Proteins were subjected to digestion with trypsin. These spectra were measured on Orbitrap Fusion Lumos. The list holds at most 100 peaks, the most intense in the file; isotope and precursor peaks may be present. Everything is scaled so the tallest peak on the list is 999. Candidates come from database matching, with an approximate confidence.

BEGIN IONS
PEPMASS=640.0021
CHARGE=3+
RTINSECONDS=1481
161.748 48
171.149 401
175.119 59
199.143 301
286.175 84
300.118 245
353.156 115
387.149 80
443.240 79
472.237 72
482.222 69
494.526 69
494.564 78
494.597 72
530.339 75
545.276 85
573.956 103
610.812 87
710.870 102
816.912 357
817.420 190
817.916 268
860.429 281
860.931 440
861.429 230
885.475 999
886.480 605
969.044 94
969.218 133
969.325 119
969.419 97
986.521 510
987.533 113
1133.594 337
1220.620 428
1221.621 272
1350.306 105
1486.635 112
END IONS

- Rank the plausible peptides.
  - VVSPDSLSFTPEEQVKR, high, 99%

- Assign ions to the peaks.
  175.119 [y1] | 530.339 [y4] | 885.475 [y7] | 443.240 [y7^2] | 986.521 [y8] | 1133.594 [y9] | 1220.620 [y10] | 610.812 [y10^2] | 710.870 [y12^2] | 816.912 [y14^2] | 860.429 [y15^2] | 573.956 [y15^3] | 199.143 [b2] | 286.175 [b3] | 171.149 [a2] | 300.118 [int. SPD] | 387.149 [int. EEQ] | 817.420 [y14^2 isotope] | 817.916 [y14^2 2nd isotope] | 860.931 [y15^2 isotope] | 861.429 [y15^2 2nd isotope] | 886.480 [y7 isotope] | 987.533 [y8 isotope] | 1221.621 [y10 isotope]